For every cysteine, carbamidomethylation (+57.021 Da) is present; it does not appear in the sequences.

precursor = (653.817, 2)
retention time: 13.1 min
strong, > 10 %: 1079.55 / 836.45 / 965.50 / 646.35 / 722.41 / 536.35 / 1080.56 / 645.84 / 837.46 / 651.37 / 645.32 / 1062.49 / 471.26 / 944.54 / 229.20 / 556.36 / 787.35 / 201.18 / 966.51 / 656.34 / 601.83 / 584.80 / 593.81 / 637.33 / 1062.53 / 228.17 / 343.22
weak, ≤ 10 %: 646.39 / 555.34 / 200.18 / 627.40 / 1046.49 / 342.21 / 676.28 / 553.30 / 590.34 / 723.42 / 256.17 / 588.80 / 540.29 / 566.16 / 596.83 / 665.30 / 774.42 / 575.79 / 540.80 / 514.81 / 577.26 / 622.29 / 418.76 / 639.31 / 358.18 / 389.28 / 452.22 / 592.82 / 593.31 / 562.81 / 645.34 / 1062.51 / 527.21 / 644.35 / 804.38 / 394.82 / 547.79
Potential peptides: {"NINENADFIEK": 0.99}
Mods: none | Organism: Saccharomyces cerevisiae
Identified fragments: y3 (389.28), y4 (536.35), y5 (651.37), y6 (722.41), y7 (836.45), y7++ (418.76), y8 (965.50), y9 (1079.55), y9++ (540.29), y10++ (596.83), b2 (228.17), b3 (342.21), b4 (471.26), b6 (656.34), y9-NH3 (1062.49), b6-NH3 (639.31), a2 (200.18), y6 isotope (723.42), y7 isotope (837.46), y8 isotope (966.51), y9 isotope (1080.56)

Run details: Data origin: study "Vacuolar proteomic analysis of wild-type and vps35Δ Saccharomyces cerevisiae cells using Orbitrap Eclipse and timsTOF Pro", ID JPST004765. The sample was taken from Saccharomyces cerevisiae. Experimental condition: strain: BY4741; material: isolated vacuoles; genotype: wild type; time: stationary phase. Protease for the digest: trypsin. Fragment m/z values are accurate only to about 0.5.